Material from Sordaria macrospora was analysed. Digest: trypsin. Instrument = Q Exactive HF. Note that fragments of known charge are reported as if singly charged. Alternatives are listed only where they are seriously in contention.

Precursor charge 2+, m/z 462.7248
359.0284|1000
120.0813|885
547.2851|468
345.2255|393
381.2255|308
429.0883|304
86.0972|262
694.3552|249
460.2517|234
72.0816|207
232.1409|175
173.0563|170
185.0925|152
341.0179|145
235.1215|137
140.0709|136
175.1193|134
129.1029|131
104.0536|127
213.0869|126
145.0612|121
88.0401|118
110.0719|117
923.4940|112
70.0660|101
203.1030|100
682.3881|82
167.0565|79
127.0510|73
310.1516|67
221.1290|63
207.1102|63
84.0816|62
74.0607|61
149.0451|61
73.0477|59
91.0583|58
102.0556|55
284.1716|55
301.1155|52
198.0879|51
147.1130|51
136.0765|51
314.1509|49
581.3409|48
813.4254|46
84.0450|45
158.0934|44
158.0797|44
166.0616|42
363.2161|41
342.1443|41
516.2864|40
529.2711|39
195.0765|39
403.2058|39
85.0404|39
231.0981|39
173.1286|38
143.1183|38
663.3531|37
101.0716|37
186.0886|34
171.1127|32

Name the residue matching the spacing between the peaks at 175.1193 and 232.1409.
Observed difference: 57.0216. Matching residue: glycine (G). Residue mass: 57.0215.

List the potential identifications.
ETFSDLGR
ID confidence: 0.99
Not ruled out: n/a

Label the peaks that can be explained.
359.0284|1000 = unassigned
120.0813|885 = Imm-F
547.2851|468 = y5
345.2255|393 = y3
381.2255|308 = unassigned
429.0883|304 = unassigned
86.0972|262 = Imm-L/I
694.3552|249 = y6
460.2517|234 = y4
72.0816|207 = unassigned
232.1409|175 = y2
173.0563|170 = unassigned
185.0925|152 = unassigned
341.0179|145 = unassigned
235.1215|137 = unassigned
140.0709|136 = unassigned
175.1193|134 = y1
129.1029|131 = unassigned
104.0536|127 = unassigned
213.0869|126 = b2-18
145.0612|121 = unassigned
88.0401|118 = Imm-D
110.0719|117 = unassigned
923.4940|112 = unassigned
70.0660|101 = unassigned
203.1030|100 = a2
682.3881|82 = unassigned
167.0565|79 = unassigned
127.0510|73 = unassigned
310.1516|67 = unassigned
221.1290|63 = unassigned
207.1102|63 = unassigned
84.0816|62 = unassigned
74.0607|61 = Imm-T
149.0451|61 = unassigned
73.0477|59 = unassigned
91.0583|58 = unassigned
102.0556|55 = a1
284.1716|55 = unassigned
301.1155|52 = unassigned
198.0879|51 = unassigned
147.1130|51 = unassigned
136.0765|51 = unassigned
314.1509|49 = unassigned
581.3409|48 = unassigned
813.4254|46 = unassigned
84.0450|45 = Imm-E-18
158.0934|44 = y1-17
158.0797|44 = unassigned
166.0616|42 = unassigned
363.2161|41 = unassigned
342.1443|41 = unassigned
516.2864|40 = unassigned
529.2711|39 = y5-18
195.0765|39 = unassigned
403.2058|39 = unassigned
85.0404|39 = unassigned
231.0981|39 = b2
173.1286|38 = unassigned
143.1183|38 = unassigned
663.3531|37 = unassigned
101.0716|37 = unassigned
186.0886|34 = unassigned
171.1127|32 = unassigned

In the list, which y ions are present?
y1, y2, y3, y4, y5 and y6.

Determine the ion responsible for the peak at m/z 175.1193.
You are looking at y1 at m/z 175.1193, which corresponds to the last residue (R), charge 1+.